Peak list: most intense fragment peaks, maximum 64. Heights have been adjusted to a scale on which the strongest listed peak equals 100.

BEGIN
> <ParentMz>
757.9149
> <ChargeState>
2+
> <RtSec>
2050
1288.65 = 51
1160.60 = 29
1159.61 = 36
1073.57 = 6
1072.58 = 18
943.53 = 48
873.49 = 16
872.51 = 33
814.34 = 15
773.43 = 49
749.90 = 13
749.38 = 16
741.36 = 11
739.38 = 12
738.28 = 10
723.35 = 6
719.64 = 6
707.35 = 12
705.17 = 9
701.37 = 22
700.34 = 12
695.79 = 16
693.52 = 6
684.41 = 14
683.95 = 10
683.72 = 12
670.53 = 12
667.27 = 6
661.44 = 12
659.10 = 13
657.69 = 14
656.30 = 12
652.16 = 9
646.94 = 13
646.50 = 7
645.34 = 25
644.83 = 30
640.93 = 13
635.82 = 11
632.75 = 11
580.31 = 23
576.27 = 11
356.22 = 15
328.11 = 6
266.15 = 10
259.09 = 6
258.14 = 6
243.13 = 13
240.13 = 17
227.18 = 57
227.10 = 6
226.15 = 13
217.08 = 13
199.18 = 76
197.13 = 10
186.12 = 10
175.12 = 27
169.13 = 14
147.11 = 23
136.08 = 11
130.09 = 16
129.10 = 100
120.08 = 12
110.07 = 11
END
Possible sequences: {"LLESEAVNENLRK": "99%"}
Mods: none
Chemical formula: C64H111N19O23
Mass error: +3.4 ppm
Matched intensity: 54%
Bond coverage: 8 of 12
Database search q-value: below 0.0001
Observed mass: 1513.815 Da
Stretches of unproven order: N8-R12
Interpreted peaks:
| m/z | ion |
|---|---|
| 129.10 | y1-H2O+ |
| 199.18 | a2+ |
| 227.18 | b2+ |
| 1288.65 | y11+ |
| 773.43 | y6+ |
| 943.53 | y8+ |
| 1159.61 | y10+ |
| 872.51 | y7+ |
| 644.83 | y11++ |
| 147.11 | y1+ |
| 580.31 | y10++ |
| 701.37 | y12++ |
| 1072.58 | y9+ |
| 130.09 | y1-NH3+ |
| 356.22 | b3+ |
| 217.08 | int ES |
| 243.13 | int LE |
| 635.82 | y11-H2O++ |

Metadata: Species in the dataset: Homo sapiens and Mus musculus. The study maps the composition of the excitatory synapse by proteomics of postsynaptic density (PSD) preparations from human iPSC-derived induced neurons and third-trimester fetal human cortex. It also maps the interactors of the neurodevelopmental disorder proteins CUL3 and DDX3X by immunoprecipitation from adult mouse cortex, with IgG as control. Sample details: strain: hiPSC-derived induced neurons; material: induced neurons; time: 3 weeks; extract: postsynaptic density fraction. The enzyme used for digestion was trypsin. Mass spectrometer: Q Exactive. Fragmentation method: HCD.